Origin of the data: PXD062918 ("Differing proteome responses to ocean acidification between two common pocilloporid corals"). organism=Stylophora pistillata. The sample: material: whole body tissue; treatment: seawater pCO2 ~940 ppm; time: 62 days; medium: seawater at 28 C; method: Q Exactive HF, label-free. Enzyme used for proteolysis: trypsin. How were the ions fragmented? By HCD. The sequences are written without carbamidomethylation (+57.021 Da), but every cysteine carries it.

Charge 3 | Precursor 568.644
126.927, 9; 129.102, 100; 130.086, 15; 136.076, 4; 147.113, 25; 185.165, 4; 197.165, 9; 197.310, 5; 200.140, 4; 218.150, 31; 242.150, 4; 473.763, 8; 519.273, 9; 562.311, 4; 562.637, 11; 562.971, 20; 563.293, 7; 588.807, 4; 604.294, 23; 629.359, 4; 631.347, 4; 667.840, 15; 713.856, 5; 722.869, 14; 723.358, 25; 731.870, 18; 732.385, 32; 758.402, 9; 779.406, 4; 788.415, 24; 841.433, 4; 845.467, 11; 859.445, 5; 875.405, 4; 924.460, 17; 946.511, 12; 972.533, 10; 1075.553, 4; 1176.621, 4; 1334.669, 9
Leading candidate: KLQSATETLKEQEAK 99%
PTMs: none | Theoretical neutral mass: 1702.9101 Da | Intensity explained: 85% | Bonds covered: 11 of 14 | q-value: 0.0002 | Protein match: Rootletin (CROCC, A0A2B4S4W2)
Annotation: 129.102 y1-H2O | 130.086 y1-NH3 | 147.113 y1 | 200.140 y2-H2O | 218.150 y2 | 242.150 internal LQ | 473.763 y8 2+ | 562.637 precursor-H2O 3+ | 562.971 precursor-NH3 3+ | 588.807 y10 2+ | 604.294 y5 | 629.359 b6 | 667.840 y12 2+ | 722.869 y13-H2O 2+ | 723.358 y13-NH3 2+ | 731.870 y13 2+ | 732.385 y6 | 758.402 b7 | 779.406 b14 2+ | 788.415 y14 2+ | 841.433 b8-H2O | 845.467 y7 | 859.445 b8 | 946.511 y8 | 972.533 b9 | 1075.553 y9 | 1176.621 y10 | 1334.669 y12